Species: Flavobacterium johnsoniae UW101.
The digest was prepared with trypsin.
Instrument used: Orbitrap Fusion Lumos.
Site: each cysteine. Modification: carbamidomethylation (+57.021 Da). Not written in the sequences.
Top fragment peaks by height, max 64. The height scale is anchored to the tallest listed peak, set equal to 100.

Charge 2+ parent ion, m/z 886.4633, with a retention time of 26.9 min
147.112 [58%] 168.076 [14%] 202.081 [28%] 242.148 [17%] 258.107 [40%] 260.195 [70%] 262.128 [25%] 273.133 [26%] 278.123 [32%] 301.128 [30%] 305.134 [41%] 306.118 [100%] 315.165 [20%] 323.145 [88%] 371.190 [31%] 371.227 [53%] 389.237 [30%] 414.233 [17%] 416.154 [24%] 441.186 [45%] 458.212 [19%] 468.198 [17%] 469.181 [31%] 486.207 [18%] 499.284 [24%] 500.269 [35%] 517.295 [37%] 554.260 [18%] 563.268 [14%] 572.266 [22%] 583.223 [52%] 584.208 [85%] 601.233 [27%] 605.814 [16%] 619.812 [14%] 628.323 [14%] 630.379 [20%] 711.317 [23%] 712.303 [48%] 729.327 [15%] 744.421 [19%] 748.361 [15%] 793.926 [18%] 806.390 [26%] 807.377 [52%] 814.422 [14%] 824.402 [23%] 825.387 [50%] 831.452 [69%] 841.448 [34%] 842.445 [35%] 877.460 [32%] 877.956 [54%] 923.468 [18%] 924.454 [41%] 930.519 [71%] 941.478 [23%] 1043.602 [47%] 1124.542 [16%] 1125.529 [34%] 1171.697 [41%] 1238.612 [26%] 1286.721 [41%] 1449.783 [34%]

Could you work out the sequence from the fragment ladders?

Neutral precursor mass: 1770.912 Da, from m/z 886.4633 at charge 2+.

y fragments, read from the C-terminus, starting with one water and one proton (19.018):
y1 147.112: +128.094 = K
y2 260.195: +113.083 = L/I
y3 389.237: +129.042 = E
y4 517.295: +128.058 = Q
y5 630.379: +113.084 = L/I
y6 744.421: +114.042 = N
y7 831.452: +87.031 = S
y8 930.519: +99.067 = V
y9 1043.602: +113.083 = L/I
y10 1171.697: +128.095 = K
y11 1286.721: +115.024 = D
y12 1449.783: +163.062 = Y
Interval from the last y ion to the full peptide (MH+): 322.14 = an unread stretch

The b ions, taken from the N-terminus, build up from a proton (1.007):
b? 323.145: +322.138 = an unread stretch
b? 486.207: +163.062 = Y
b? 601.233: +115.026 = D
b? 729.327: +128.094 = K
b? 941.478: +212.151 = a gap, perhaps L/I + V

These steps get as far as [gap 322.138]YDKLVSNLQELK, leaving the gaps open. Leu and Ile weigh the same, so both are written L.

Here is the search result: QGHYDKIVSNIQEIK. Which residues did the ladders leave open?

Gap 322.138 -> QGH (322.139)
Its calculated mass is 1770.926 Da, and the precursor gives 1770.912.

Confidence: secure
Fragment ions:
ion	m/z
y1	147.112
y2	260.195
y3	389.237
y4	517.295
y5	630.379
y6	744.421
y7	831.452
y8	930.519
y9	1043.602
y10	1171.697
y11	1286.721
y12	1449.783
y13++	793.926
b3	323.145
b4	486.207
b5	601.233
b6	729.327
b8	941.478
b11++	628.323
y3-H2O	371.227
y4-H2O	499.284
y4-NH3	500.269
y7-NH3	814.422
b2-H2O	168.076
b3-H2O	305.134
b3-NH3	306.118
b4-H2O	468.198
b4-NH3	469.181
b5-H2O	583.223
b5-NH3	584.208
b6-H2O	711.317
b6-NH3	712.303
b7-H2O	824.402
b7-NH3	825.387
b8-H2O	923.468
b8-NH3	924.454
b10-H2O	1124.542
b10-NH3	1125.529
b10-NH3++	563.268
b11-NH3	1238.612
b11-NH3++	619.812
b13-NH3++	748.361
a4	458.212
p-H2O++	877.460
p-NH3++	877.956
int(SN)	202.081
int(IQ)	242.148
int(QE)	258.107
int(HY-CO)	273.133
int(HY)	301.128
int(SNI)	315.165
int(IQE)	371.190
int(IVSN)	414.233
int(HYD)	416.154